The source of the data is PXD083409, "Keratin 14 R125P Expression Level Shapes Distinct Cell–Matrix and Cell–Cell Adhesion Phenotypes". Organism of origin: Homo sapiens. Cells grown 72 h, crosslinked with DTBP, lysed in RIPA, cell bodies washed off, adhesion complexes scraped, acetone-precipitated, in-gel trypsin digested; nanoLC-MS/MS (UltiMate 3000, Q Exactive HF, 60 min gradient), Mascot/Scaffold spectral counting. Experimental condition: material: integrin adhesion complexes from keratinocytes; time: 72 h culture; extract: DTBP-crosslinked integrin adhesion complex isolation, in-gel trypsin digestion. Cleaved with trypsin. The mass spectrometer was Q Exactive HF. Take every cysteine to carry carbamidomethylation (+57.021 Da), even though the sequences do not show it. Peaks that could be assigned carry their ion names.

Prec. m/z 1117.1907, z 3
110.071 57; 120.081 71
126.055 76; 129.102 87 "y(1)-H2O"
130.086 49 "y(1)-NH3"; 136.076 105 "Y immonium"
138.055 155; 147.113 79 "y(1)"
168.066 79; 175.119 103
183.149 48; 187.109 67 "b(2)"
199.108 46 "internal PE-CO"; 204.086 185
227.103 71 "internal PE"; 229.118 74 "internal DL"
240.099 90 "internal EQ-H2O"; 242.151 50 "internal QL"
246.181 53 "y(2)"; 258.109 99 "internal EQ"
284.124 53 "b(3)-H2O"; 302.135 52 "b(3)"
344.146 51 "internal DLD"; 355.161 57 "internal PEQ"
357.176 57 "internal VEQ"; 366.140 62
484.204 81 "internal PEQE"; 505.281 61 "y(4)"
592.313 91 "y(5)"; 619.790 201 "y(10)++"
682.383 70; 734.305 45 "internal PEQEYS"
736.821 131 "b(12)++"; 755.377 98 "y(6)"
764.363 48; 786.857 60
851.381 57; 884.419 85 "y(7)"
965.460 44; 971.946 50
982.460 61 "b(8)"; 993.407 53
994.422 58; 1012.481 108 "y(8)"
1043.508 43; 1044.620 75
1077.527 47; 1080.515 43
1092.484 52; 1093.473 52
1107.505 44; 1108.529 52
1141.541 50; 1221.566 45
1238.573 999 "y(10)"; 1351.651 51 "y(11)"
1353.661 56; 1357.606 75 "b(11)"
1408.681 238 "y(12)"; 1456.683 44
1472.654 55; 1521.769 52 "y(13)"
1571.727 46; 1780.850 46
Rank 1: VSDYEM(ox)KLM(ox)DLDVEQLGIPEQEYSCVVK 99%
Modifications: oxidation on M6 and oxidation on M9 | Calculated mass: 3348.5451 Da | Mass error: +1.5 ppm | Bond coverage: 16 of 27 | Organism: Homo sapiens | Measured neutral mass: 3348.550 Da | Residues the ladder does not order: V1-S2, Y4-L8, M9-L11, V13-Q15, P19-E20, C25-V26